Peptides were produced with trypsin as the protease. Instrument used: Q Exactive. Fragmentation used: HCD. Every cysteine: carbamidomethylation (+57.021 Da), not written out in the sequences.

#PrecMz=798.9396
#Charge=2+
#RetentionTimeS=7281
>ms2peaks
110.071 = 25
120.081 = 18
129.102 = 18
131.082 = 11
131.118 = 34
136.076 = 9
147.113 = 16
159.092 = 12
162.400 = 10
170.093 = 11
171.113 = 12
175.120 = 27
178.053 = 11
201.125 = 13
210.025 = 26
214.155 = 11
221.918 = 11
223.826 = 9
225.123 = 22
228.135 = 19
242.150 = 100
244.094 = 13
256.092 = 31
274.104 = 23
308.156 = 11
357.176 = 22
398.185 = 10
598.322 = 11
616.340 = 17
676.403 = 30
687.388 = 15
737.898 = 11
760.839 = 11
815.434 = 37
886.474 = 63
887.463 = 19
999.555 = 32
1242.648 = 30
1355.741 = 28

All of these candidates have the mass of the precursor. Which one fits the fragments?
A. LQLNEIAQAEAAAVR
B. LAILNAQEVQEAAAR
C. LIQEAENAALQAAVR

Candidate A. The number of matched b and y ions is 10 for A, 1 for B and 2 for C.

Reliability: high
Fragment matches: internal AV at 171.113, y(1) at 175.120, a(2) at 214.155, b(2)-NH3 at 225.123, internal LN at 228.135, b(2) at 242.150, internal NE at 244.094, internal LNE at 357.176, b(5) at 598.322, y(6) at 616.340, y(7) at 687.388, y(8) at 815.434, y(9) at 886.474, y(10) at 999.555, y(12) at 1242.648, y(13) at 1355.741